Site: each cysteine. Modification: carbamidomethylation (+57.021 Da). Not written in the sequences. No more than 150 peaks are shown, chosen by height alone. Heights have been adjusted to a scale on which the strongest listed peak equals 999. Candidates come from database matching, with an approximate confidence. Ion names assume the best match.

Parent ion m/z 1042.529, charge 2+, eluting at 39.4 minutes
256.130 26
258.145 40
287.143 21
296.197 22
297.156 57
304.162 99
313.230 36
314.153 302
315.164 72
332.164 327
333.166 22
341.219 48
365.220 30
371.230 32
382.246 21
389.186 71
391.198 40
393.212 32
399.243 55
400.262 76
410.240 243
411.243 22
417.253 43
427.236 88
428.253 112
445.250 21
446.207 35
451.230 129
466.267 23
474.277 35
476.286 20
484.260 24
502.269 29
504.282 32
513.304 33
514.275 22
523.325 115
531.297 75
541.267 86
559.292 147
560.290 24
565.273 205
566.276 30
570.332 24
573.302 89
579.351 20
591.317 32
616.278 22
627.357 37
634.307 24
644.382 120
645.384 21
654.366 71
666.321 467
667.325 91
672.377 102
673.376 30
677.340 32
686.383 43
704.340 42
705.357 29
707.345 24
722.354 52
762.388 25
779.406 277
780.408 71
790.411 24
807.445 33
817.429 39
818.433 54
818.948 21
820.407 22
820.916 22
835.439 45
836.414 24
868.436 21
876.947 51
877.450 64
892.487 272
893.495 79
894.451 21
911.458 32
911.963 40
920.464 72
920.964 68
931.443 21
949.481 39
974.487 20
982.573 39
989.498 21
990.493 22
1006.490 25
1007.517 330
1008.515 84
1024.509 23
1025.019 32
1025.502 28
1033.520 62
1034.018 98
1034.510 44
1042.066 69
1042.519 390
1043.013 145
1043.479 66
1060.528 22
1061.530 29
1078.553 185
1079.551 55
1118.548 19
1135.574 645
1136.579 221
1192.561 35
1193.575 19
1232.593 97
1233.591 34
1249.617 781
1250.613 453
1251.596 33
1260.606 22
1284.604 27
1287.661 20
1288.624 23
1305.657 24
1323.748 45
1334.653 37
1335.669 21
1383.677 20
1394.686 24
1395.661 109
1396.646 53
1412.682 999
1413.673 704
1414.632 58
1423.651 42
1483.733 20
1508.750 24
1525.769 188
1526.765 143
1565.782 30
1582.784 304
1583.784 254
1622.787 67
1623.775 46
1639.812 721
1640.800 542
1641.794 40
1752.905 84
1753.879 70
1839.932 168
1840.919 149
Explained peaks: [(304.16, "y2"), (451.23, "y3"), (565.27, "y4"), (666.32, "y5"), (779.41, "y6"), (892.49, "y7"), (1007.52, "y8"), (1078.55, "y9"), (1135.57, "y10"), (1249.62, "y11"), (1412.68, "y12"), (1525.77, "y13"), (1582.78, "y14"), (1639.81, "y15"), (820.41, "y15++"), (1752.91, "y16"), (876.95, "y16++"), (1839.93, "y17"), (920.46, "y17++"), (332.16, "b3"), (445.25, "b4"), (502.27, "b5"), (559.29, "b6"), (672.38, "b7"), (835.44, "b8"), (949.48, "b9"), (1192.56, "b12"), (1305.66, "b13"), (989.50, "y8-H2O"), (990.49, "y8-NH3"), (1061.53, "y9-NH3"), (1118.55, "y10-NH3"), (1232.59, "y11-NH3"), (1395.66, "y12-NH3"), (1508.75, "y13-NH3"), (1622.79, "y15-NH3"), (868.44, "y16-NH3++"), (911.46, "y17-H2O++"), (314.15, "b3-H2O"), (427.24, "b4-H2O"), (484.26, "b5-H2O"), (654.37, "b7-H2O"), (817.43, "b8-H2O"), (1288.62, "b13-NH3"), (417.25, "a4"), (474.28, "a5"), (531.30, "a6"), (644.38, "a7"), (807.45, "a8"), (1033.52, "prec-H2O++"), (1034.02, "prec-NH3++"), (258.15, "int. SLG"), (315.16, "int. SLGG"), (341.22, "int. LGGL"), (389.19, "int. MSLG"), (391.20, "int. LYN"), (333.17, "b3 isotope"), (566.28, "y4 isotope"), (645.38, "a7 isotope"), (667.33, "y5 isotope"), (673.38, "b7 isotope"), (780.41, "y6 isotope"), (820.92, "y15++ isotope"), (877.45, "y16++ isotope"), (893.50, "y7 isotope"), (911.96, "y17-H2O++ isotope"), (920.96, "y17++ isotope"), (1008.52, "y8 isotope"), (1079.55, "y9 isotope"), (1136.58, "y10 isotope"), (1193.58, "b12 isotope"), (1233.59, "y11-NH3 isotope"), (1250.61, "y11 isotope"), (1413.67, "y12 isotope"), (1526.77, "y13 isotope"), (1583.78, "y14 isotope"), (1840.92, "y17 isotope")]
Rank 1: IMSLGGLYNGADLLTNFER
Chance of being right: 0.99
Modified residues: none
Calculated mass: 2083.0408 Da
Share of listed intensity explained: 74%
Cleavages seen: 16 of 18
Protein: Peptidase, S8A (Subtilisin) subfamily (MXAN_0653, Q1DEK2)
Protein positions: 396-414
Organism: Myxococcus xanthus
Residues whose order the peaks leave open: I1-M2, E18-R19

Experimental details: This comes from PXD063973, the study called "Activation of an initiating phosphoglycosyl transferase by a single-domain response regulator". Sampled organism(s): Myxococcus xanthus DK 1622. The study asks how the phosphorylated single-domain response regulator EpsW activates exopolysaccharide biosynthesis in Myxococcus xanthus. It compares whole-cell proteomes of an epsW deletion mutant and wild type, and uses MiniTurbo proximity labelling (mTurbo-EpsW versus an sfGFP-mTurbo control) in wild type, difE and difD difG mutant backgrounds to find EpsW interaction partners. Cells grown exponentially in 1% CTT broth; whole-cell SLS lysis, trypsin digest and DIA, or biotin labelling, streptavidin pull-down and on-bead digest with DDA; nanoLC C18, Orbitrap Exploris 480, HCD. Sample conditions: strain: DK1622 background; material: cells. Proteolytic enzyme: trypsin. Tandem mass spectra were obtained on Orbitrap Exploris 480 by means of HCD fragmentation.